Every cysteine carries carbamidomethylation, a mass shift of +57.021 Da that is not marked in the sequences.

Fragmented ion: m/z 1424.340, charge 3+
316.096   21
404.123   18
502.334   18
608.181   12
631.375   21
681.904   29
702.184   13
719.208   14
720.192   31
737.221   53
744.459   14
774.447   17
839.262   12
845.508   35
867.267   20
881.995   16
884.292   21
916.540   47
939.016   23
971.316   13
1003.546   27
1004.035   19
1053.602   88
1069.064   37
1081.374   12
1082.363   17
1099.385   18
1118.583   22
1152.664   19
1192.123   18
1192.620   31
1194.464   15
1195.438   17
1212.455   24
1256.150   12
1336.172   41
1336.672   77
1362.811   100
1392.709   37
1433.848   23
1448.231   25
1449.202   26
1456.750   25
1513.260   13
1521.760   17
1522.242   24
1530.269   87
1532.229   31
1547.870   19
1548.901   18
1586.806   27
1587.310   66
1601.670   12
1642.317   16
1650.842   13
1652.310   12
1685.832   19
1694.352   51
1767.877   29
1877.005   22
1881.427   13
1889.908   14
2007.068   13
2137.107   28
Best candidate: DSMCNEFSQIFQLCQFVMENSQNAPLVHATLETLLR 0.99
Modified residues: only the fixed ones | Elemental formula: C184H288N50O59S4 | Calculated mass: 4269.9956 Da | Protein's organism: Homo sapiens | Precursor neutral mass: 4269.998 Da
Annotated peaks:
316.096,b3-H2O
404.123,int. CNE
502.334,y4
608.181,b5
631.375,y5
681.904,y12++
719.208,b6-H2O
720.192,b6-NH3
737.221,b6
744.459,y6
774.447,y14++
845.508,y7
867.267,b7-NH3
881.995,y16++
884.292,b7
916.540,y8
939.016,y17++
971.316,b8
1003.546,y18++
1004.035,y18++ 13C
1053.602,y9
1069.064,y19++
1081.374,b9-H2O
1082.363,b9-NH3
1099.385,b9
1118.583,y20++
1152.664,y10
1192.123,y21++
1192.620,y21++ 13C
1194.464,b10-H2O
1195.438,b10-NH3
1212.455,b10
1256.150,y22++
1336.172,y23++
1336.672,y23++ 13C
1362.811,y12
1392.709,y24++
1433.848,y13
1448.231,y25-NH3++
1456.750,y25++
1521.760,y26-NH3++
1522.242,y26-NH3++ 13C
1530.269,y26++
1547.870,y14
1586.806,y27++
1587.310,y27++ 13C
1642.317,y28-NH3++
1650.842,y28++
1685.832,y29-NH3++
1694.352,y29++
1767.877,y30++
1877.005,y17
2137.107,y19

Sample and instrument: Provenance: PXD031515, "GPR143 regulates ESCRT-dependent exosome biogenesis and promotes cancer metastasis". The sample was obtained from Homo sapiens. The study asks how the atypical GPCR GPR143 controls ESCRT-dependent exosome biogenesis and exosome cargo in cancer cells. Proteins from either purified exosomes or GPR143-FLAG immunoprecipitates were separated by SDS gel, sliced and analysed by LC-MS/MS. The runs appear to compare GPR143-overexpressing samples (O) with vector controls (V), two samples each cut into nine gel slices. The instrument in this experiment was Q Exactive.